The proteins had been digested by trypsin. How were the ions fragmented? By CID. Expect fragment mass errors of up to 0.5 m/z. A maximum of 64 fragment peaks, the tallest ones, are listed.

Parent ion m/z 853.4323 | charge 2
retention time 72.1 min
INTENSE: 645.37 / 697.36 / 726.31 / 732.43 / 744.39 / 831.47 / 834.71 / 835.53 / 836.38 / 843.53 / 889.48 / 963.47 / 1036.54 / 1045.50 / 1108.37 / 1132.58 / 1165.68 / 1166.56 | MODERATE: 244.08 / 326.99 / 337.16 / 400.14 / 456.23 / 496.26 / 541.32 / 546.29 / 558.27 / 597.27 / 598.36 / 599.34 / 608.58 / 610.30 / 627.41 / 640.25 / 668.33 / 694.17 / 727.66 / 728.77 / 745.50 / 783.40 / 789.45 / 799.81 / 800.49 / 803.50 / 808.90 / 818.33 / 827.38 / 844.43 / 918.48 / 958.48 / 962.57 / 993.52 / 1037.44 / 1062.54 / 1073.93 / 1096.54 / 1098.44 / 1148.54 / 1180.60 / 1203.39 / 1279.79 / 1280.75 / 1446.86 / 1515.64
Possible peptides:
  LENAIEFYGAISHNK 99%
PTMs: none
Elemental formula: C77H116N20O24
Calculated monoisotopic mass: 1704.8471 Da
Explained intensity: 31%
Cleavages seen: 6 of 14
Fragment assignments: 244.08 = y2-NH3 | 400.14 = a4 | 541.32 = b5 | 726.31 = y7 | 732.43 = y13²⁺ | 800.49 = b7-NH3 | 889.48 = y8 | 962.57 = b8-H2O | 963.47 = b8-NH3 | 1036.54 = y9 | 1108.37 = b10 | 1148.54 = y10-NH3 | 1165.68 = y10 | 1166.56 = y10 isotope